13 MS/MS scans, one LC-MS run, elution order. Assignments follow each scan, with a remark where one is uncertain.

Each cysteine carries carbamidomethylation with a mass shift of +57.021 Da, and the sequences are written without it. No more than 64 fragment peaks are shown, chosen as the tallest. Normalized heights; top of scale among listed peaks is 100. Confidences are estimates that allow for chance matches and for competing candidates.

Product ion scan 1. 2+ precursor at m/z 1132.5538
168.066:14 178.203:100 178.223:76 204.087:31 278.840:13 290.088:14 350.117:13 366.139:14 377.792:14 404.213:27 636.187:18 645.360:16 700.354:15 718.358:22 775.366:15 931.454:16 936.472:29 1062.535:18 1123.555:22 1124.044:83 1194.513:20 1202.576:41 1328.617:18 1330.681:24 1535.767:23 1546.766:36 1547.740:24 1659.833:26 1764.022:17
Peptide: CTTNKLSEKHEGSFLQGAEK, 0.90
Formula: C95H154N28O34S
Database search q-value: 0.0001
Residues whose order the peaks leave open: C1-K5, S7-E8, H10-E11, G12-F14, L15-Q16, G17-K20
Identified fragments: 1124.044 [p-NH3^2+], 1202.576 [y11], 1546.766 [y14], 936.472 [y9], 404.213 [y4], 1659.833 [y15], 1330.681 [y12], 1123.555 [p-H2O^2+], 718.358 [b6], 1062.535 [b9], 1328.617 [b11], 645.360 [y6], 700.354 [b6-H2O]

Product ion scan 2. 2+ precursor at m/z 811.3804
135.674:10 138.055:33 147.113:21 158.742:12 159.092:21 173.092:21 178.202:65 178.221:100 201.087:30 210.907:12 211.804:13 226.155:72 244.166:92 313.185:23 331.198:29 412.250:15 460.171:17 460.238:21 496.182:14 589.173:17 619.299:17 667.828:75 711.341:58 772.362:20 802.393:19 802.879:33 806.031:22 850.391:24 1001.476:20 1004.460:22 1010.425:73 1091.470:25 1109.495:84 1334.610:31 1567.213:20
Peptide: AESPKVCFNEESPK, 0.99
Formula: C69H108N18O25S
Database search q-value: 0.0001
Residues whose order the peaks leave open: A1-E2, F8-E10
Identified fragments: 244.166 [y2], 1109.495 [y9], 667.828 [y11^2+], 1010.425 [y8], 226.155 [y2-H2O], 711.341 [y12^2+], 201.087 [b2], 331.198 [y3], 850.391 [y7], 313.185 [y3-H2O], 173.092 [a2], 460.238 [y4], 147.113 [y1], 772.362 [b7], 619.299 [y10^2+], 460.171 [int NEES]

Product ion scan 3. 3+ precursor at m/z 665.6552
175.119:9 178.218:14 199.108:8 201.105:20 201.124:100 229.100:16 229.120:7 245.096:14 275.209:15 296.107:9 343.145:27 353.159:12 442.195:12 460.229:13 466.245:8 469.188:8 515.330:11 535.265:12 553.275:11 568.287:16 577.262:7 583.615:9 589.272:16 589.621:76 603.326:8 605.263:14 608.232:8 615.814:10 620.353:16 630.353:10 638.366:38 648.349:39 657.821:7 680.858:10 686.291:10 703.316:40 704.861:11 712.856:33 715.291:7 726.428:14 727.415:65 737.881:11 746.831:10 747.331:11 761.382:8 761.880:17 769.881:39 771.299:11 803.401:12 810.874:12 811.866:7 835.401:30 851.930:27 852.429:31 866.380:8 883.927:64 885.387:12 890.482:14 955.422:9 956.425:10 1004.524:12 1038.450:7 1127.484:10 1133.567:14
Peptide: DIPMNPM[Oxidation]CIYRSPEKK, 0.80 / DIPM[Oxidation]NPMCIYRSPEKK, 0.10
Positional isomers that this scan does not fully resolve.
Identified fragments (best match): 201.124 [a2], 589.621 [y14^3+], 727.415 [y6-NH3], 883.927 [y14^2+], 769.881 [y12^2+], 712.856 [y11^2+], 852.429 [y14-CH4SO^2+ isotope], 835.401 [y13^2+], 851.930 [y14-CH4SO^2+], 343.145 [int PMN], 275.209 [y2], 726.428 [y6-H2O], 890.482 [y7-NH3], 803.401 [y13-CH4SO^2+], 737.881 [y12-CH4SO^2+], 680.858 [y11-CH4SO^2+], 229.120 [b2]
Probably mixed in: CYFHYLANGYNENNGR [z=3] - 175.119 [y1], 460.229 [y4], 589.272 [y5], 608.232 [b4], 703.316 [y6], 771.299 [b5], 866.380 [y7], 955.422 [b7]

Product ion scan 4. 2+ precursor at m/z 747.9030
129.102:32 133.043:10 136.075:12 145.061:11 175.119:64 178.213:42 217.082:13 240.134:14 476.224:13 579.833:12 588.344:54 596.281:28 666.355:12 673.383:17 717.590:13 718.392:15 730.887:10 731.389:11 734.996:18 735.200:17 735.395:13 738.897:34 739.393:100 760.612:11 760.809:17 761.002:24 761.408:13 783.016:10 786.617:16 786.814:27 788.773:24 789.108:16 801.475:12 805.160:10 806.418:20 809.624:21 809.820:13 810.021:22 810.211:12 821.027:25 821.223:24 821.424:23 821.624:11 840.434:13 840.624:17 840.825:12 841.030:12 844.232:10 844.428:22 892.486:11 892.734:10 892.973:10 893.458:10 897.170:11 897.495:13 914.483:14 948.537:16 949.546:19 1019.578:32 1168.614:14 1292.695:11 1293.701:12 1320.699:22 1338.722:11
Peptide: FGDRAFKAWAVAR, 0.99
Formula: C70H103N21O16
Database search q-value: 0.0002
Residues whose order the peaks leave open: F1-D3, W9-A12
Identified fragments: 739.393 [p-NH3^2+], 175.119 [y1], 588.344 [y10^2+], 738.897 [p-H2O^2+], 1019.578 [y9], 1320.699 [b12], 673.383 [y6], 948.537 [y8], 476.224 [b4], 801.475 [y7], 579.833 [y10-NH3^2+], 1293.701 [a12 isotope], 1292.695 [a12], 893.458 [b8]

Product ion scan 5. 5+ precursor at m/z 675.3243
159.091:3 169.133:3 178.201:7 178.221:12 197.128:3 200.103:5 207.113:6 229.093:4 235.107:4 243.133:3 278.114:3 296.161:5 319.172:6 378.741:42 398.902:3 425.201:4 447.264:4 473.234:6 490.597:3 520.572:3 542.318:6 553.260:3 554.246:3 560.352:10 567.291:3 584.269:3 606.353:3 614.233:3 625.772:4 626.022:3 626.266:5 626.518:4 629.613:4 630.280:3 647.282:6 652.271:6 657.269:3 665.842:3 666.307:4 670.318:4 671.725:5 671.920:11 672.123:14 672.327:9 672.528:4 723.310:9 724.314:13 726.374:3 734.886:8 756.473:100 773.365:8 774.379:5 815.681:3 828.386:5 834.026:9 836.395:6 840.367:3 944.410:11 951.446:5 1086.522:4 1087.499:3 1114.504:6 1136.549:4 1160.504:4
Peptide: QALEEFQKEVSSCHCAPCQGNGVPVLKGSR, 0.90
Formula: C140H226N44O47S3
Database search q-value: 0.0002
Residues whose order the peaks leave open: Q1-A2, L3-S12, C13-H14, C15-A16, P17-C18, G20-V23, P24-V25, G28-R30
Identified fragments: 756.473 [y7], 378.741 [y7^2+], 672.123 [p-NH3^5+ isotope], 671.920 [p-NH3^5+], 944.410 [b16-NH3^2+], 560.352 [y5], 672.327 [p-NH3^5+ 2nd isotope], 734.886 [y14^2+], 542.318 [y11^2+], 319.172 [y3], 200.103 [b2], 828.386 [b7-H2O], 296.161 [b3-NH3], 671.725 [p-H2O^5+], 1086.522 [b9-NH3], 447.264 [y4], 425.201 [b4-NH3], 229.093 [int GNG], 666.307 [y18^3+], 672.528 [p-NH3^5+ 3rd isotope], 243.133 [int LE], 553.260 [b5-H2O], 197.128 [int VP], 567.291 [y16^3+], 726.374 [y14-NH3^2+], 606.353 [y12^2+], 169.133 [int VP-CO], 554.246 [b5-NH3], 614.233 [int PCQGNG]

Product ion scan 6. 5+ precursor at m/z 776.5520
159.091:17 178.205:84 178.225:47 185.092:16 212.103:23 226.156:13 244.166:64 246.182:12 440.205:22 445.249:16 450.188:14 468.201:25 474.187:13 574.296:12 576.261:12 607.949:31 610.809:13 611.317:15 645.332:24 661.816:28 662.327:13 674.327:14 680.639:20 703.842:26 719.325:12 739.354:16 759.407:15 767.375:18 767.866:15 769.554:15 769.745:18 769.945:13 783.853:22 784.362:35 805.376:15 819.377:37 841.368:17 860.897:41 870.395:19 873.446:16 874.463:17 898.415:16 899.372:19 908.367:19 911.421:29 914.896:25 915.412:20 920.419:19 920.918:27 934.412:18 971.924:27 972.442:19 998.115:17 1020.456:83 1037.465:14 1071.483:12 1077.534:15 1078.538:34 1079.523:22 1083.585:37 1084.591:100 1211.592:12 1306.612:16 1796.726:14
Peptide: CTHKGRPGPQTWCATTPNFDEDQRWGYCVEPK, 0.90
Formula: C167H244N50O52S3
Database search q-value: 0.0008
Residues whose order the peaks leave open: C1-T11, D20-E21, Q23-E30, P31-K32
Identified fragments: 1020.456 [y16^2+], 244.166 [y2], 860.897 [b15-H2O^2+], 819.377 [b14^2+], 784.362 [b13^2+ isotope], 911.421 [b16-H2O^2+], 661.816 [y10^2+], 971.924 [y15^2+], 920.918 [b16^2+ isotope], 703.842 [b12^2+], 914.896 [y14^2+], 783.853 [b13^2+], 680.639 [y16^3+], 920.419 [b16^2+], 159.091 [imm(W)], 841.368 [y13^2+], 226.156 [y2-H2O], 610.809 [b11^2+], 719.325 [y11^2+]

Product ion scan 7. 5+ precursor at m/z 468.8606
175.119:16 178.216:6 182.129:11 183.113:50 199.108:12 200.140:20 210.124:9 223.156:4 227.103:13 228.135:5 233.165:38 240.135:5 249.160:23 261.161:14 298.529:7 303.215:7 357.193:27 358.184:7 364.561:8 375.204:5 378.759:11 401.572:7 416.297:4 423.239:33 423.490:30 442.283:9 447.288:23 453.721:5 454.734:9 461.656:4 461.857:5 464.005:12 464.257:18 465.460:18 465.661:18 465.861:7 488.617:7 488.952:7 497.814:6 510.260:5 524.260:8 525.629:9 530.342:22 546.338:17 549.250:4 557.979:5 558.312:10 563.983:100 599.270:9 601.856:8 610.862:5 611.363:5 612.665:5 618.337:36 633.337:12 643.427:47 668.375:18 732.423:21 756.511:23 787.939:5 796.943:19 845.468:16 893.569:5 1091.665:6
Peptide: QVFLYPEKDEPTHILNIKR, 0.99
Formula: C108H170N28O30
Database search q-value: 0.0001
Residues whose order the peaks leave open: Q1-V2
Identified fragments: 563.983 [y14^3+], 643.427 [y5], 233.165 [int FL-CO], 618.337 [y15^3+], 357.193 [b3-H2O], 447.288 [y7^2+], 756.511 [y6], 530.342 [y4], 732.423 [y12^2+], 200.140 [a2], 796.943 [y13^2+], 465.460 [p-NH3^5+], 668.375 [y11^2+], 465.661 [p-NH3^5+ isotope], 546.338 [y9^2+], 175.119 [y1], 845.468 [y14^2+], 261.161 [int FL], 227.103 [int PE], 633.337 [b5-H2O], 199.108 [int PT], 378.759 [y6^2+], 599.270 [int PEKDE], 210.124 [b2-H2O], 601.856 [y10-H2O^2+], 364.561 [y9^3+], 465.861 [p-NH3^5+ 2nd isotope], 303.215 [y2], 488.952 [y12^3+ isotope], 488.617 [y12^3+], 298.529 [y7^3+], 1091.665 [y9], 497.814 [y8^2+], 611.363 [y10^2+ isotope], 787.939 [y13-H2O^2+], 228.135 [b2], 375.204 [b3], 893.569 [y7], 610.862 [y10^2+], 416.297 [y3]

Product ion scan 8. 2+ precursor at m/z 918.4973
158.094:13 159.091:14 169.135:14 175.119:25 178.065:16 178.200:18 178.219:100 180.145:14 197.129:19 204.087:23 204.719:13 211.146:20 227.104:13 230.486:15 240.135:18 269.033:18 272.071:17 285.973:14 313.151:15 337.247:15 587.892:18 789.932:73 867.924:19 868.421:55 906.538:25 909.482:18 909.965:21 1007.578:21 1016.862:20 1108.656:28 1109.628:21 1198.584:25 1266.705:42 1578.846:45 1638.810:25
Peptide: KEPSQGTTTFAVTSILR, 0.90
Formula: C80H134N22O27
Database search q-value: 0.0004
Residues whose order the peaks leave open: K1-E2, P3-Q5, G6-T8, F10-L16
Identified fragments: 789.932 [y15^2+], 1578.846 [y15], 1266.705 [y12], 175.119 [y1], 906.538 [y8], 1007.578 [y9], 240.135 [b2-H2O], 909.482 [p-H2O^2+], 313.151 [int PSQ], 158.094 [y1-NH3]

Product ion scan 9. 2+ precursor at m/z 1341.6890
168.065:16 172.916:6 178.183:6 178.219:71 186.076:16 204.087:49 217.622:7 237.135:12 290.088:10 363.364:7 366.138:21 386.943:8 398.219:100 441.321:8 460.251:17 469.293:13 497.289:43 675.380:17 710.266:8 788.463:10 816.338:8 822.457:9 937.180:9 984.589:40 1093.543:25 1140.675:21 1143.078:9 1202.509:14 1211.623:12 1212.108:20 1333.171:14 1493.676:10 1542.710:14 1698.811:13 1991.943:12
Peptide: FLHVPDTFEGHFDGVPVISKGQQK, 0.90
Formula: C124H184N32O35
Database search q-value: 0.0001
Residues whose order the peaks leave open: F1-L2, P5-D13, G14-V15, P16-V17, S19-K20, G21-K24
Identified fragments: 398.219 [b3], 497.289 [b4], 984.589 [y9], 1093.543 [y20^2+], 1140.675 [y11], 675.380 [y6], 460.251 [y4], 1333.171 [p-NH3^2+], 1542.710 [b13], 469.293 [a4], 1698.811 [b15], 1211.623 [y22^2+], 237.135 [int HV], 788.463 [y7], 1143.078 [y21^2+]

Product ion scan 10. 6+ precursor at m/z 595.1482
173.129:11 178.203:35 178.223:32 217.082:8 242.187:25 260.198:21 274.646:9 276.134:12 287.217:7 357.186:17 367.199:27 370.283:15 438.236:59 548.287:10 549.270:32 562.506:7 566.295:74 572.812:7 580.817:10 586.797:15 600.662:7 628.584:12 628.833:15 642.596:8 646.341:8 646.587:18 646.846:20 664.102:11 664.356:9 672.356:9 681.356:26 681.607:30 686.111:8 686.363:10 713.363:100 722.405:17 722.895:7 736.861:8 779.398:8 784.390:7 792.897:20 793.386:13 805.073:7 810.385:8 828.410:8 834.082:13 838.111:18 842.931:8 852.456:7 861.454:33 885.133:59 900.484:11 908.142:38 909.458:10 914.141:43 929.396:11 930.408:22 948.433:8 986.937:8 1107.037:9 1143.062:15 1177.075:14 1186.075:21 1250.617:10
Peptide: LKKPITFSDYIHPVCLPDRETAASLFQAGYK, 0.90
Formula: C164H253N41O46S
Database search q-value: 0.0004
Residues whose order the peaks leave open: L1-K2, P4-H12, P13-C15, L16-A22, G29-K31
Identified fragments: 713.363 [y6], 566.295 [y5], 438.236 [y4], 885.133 [b23^3+], 914.141 [b24^3+], 861.454 [b22^3+], 549.270 [y5-NH3], 367.199 [y3], 242.187 [b2], 722.405 [b12^2+], 357.186 [y6^2+], 370.283 [b3], 276.134 [int FQ], 900.484 [b15^2+], 600.662 [b15^3+]

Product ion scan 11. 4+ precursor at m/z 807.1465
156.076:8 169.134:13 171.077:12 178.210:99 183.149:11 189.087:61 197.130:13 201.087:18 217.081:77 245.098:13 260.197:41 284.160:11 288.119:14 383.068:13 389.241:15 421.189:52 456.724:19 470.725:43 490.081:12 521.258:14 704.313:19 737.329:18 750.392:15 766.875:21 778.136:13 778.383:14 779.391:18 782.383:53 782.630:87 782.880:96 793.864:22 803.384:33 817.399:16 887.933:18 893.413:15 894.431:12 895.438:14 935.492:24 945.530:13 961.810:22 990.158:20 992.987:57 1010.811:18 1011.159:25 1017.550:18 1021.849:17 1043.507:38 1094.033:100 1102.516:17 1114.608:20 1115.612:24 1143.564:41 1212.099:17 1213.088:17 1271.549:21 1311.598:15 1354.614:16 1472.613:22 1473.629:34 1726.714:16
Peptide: VPMM[Oxidation]SLQHVTTPYFRDEELSCTVVELK, 0.45 / VPM[Oxidation]MSLQHVTTPYFRDEELSCTVVELK, 0.40
Positional isomers that this scan does not fully resolve.
Identified fragments (best match): 1094.033 [y18^2+], 782.880 [y26^4+ 2nd isotope], 782.630 [y26^4+ isotope], 992.987 [y16^2+], 782.383 [y26^4+], 470.725 [b8^2+], 1143.564 [y19^2+], 260.197 [y2], 1043.507 [y17^2+], 803.384 [b7], 935.492 [y8], 704.313 [int PMM[Oxidation]SLQ], 1212.099 [y20^2+], 1311.598 [b22-NH3^2+], 389.241 [y3], 197.130 [b2], 169.134 [a2], 894.431 [b15-NH3^2+]

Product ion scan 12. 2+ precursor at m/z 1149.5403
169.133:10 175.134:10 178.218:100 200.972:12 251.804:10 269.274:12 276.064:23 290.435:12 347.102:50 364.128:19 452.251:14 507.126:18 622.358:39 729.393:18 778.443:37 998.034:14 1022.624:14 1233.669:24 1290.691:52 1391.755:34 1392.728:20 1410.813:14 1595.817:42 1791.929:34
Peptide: CDACPVGFTGPMVQGVGISFAK, 0.90
Formula: C100H156N26O30S3
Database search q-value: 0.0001
Residues whose order the peaks leave open: C1-D2, P5-V6, G7-F8, P11-Q14, G15-V16, G17-I18, S19-K22
Identified fragments: 1290.691 [y13], 347.102 [b3], 1595.817 [y16], 622.358 [y6], 778.443 [y8], 1391.755 [y14], 1791.929 [y18], 1233.669 [y12], 276.064 [b2], 507.126 [b4], 452.251 [y4]

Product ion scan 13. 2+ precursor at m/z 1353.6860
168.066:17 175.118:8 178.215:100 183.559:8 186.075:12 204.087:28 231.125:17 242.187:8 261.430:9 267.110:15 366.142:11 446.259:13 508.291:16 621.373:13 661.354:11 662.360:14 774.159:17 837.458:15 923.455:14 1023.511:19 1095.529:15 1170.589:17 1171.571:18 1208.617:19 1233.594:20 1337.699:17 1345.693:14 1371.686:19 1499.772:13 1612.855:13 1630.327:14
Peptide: LKHELTDEELQSLFTNFTNAVEK, 0.90
Formula: C120H188N30O41
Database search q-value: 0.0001
Residues whose order the peaks leave open: L1-K2, H3-E4, T6-D7, Q11-L13, T15-F17, T18-N19, A20-K23
Identified fragments: 1023.511 [y9], 1208.617 [b10], 1170.589 [y10], 508.291 [b4], 1095.529 [b9], 837.458 [b7], 621.373 [b5], 446.259 [y4], 661.354 [y6], 242.187 [b2]

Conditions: Sampled organism(s): Macaca mulatta. Sample details: material: depleted plasma; health: cortical injury of primary motor cortex; time: 14 days after injury (before second infusion). Enzyme used for proteolysis: trypsin. The measurements used Orbitrap Fusion Lumos as the mass spectrometer and HCD for fragmentation.